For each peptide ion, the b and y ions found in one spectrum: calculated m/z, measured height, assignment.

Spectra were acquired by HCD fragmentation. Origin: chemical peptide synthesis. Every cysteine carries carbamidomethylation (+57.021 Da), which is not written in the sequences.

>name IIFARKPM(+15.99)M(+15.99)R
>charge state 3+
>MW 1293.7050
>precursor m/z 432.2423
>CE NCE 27
Product m/z,Height,Annotation
175.119,3,y1
227.175,10,b2
283.625,1,y4++
425.723,1,y6++
461.241,6,y7++
534.776,100,y8++
560.804,1,b9++
566.242,1,y4
591.318,32,y9++
694.337,1,y5

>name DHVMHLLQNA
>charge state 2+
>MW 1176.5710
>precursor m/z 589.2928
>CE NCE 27
Product m/z,Height,Annotation
204.098,44,y2
253.093,67,b2
310.634,7,b5++
332.156,28,y3
352.162,29,b3
367.176,30,b6++
423.718,25,b7++
445.241,6,y4
483.202,11,b4
487.747,100,b8++
531.779,8,y9++
544.769,63,b9++
620.261,35,b5
695.383,5,y6
733.345,47,b6
826.424,9,y7
846.429,55,b7
925.492,14,y8
974.488,30,b8
1088.531,3,b9

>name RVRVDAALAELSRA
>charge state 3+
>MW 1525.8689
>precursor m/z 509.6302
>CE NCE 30
Product m/z,Height,Annotation
206.643,4,b3++
313.690,100,b5++
333.188,3,y3
349.209,7,b6++
384.727,10,b7++
441.269,10,b8++
446.272,13,y4
476.788,4,b9++
541.309,24,b10++
575.315,12,y5
597.851,8,b11++
641.367,8,b12++
646.352,20,y6
759.436,7,y7
830.473,8,y8
901.510,36,y9

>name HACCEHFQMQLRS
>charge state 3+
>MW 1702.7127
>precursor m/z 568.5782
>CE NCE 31
Product m/z,Height,Annotation
106.050,1,y1
209.103,52,b2
262.151,8,y2
369.134,3,b3
375.235,9,y3
398.137,100,b6++
455.234,3,y7++
471.671,19,b7++
503.294,24,y4
523.764,17,y8++
529.165,6,b4
535.700,32,b8++
588.285,2,y9++
601.220,8,b9++
634.334,60,y5
658.207,47,b5
665.250,11,b10++
668.300,12,y10++
721.792,3,b11++
748.316,54,y11++
762.393,81,y6
783.834,87,y12++
795.266,24,b6
909.461,67,y7
942.335,3,b7
1046.520,12,y8
1175.563,5,y9
1335.593,4,y10

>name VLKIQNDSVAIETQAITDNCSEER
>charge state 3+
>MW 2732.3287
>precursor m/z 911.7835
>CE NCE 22
Product m/z,Height,Annotation
175.119,8,y1
304.162,7,y2
499.287,5,b9++
520.236,10,y4
534.806,9,b10++
562.238,12,y9++
591.348,8,b11++
597.756,6,y10++
655.869,14,b12++
661.786,7,y11++
680.267,11,y5
706.393,18,b13++
712.310,12,y12++
770.422,22,b14++
776.831,5,y13++
794.310,22,y6
805.941,64,b15++
862.483,17,b16++
909.337,43,y7
970.520,6,b18++
997.568,11,b9
1010.384,100,y8
1068.605,18,b10
1107.557,6,b20++
1123.468,58,y9
1181.689,20,b11
1194.505,42,y10
1310.731,9,b12
1322.564,9,y11
1423.612,11,y12

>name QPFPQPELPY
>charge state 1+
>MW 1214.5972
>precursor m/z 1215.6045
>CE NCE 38
Product m/z,Height,Annotation
226.119,100,b2
279.134,44,y2
373.187,27,b3
392.218,7,y3
470.240,18,b4
618.313,3,y5